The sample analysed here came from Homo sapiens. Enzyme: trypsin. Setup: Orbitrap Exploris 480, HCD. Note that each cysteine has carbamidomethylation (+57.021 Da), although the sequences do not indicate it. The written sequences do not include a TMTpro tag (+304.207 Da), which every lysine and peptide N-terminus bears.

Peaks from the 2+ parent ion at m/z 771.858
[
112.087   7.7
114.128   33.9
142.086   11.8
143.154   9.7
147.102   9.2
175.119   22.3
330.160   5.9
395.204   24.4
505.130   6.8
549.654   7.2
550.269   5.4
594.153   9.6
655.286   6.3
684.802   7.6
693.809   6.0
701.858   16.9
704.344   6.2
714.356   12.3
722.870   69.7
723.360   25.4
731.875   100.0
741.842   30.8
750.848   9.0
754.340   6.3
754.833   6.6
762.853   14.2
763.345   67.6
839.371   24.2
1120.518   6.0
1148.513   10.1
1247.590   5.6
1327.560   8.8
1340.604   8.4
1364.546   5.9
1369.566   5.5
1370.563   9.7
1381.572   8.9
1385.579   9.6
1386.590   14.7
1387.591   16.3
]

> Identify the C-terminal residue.
R = arginine.

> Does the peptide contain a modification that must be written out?
Yep: phosphorylation on Y1.

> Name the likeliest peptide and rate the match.
Y(ph)RPSMEGYR
Chance of being right: 0.99
Lower-ranked matches: -

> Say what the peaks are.
| m/z | ion |
|---|---|
| 112.087 | immonium R-NH3 |
| 175.119 | y1 |
| 395.204 | y3 |
| 655.286 | y5 |
| 684.802 | b8 2+ |
| 704.344 | b2 |
| 722.870 | precursor-H3PO4 2+ |
| 762.853 | precursor-H2O 2+ |
| 763.345 | precursor-NH3 2+ |
| 839.371 | y7 |
| 1120.518 | a6 |
| 1148.513 | b6 |

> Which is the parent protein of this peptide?
Catenin delta-1 (CTNND1, O60716), residues 241 to 249.

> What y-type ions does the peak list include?
y1, y3, y5 and y7.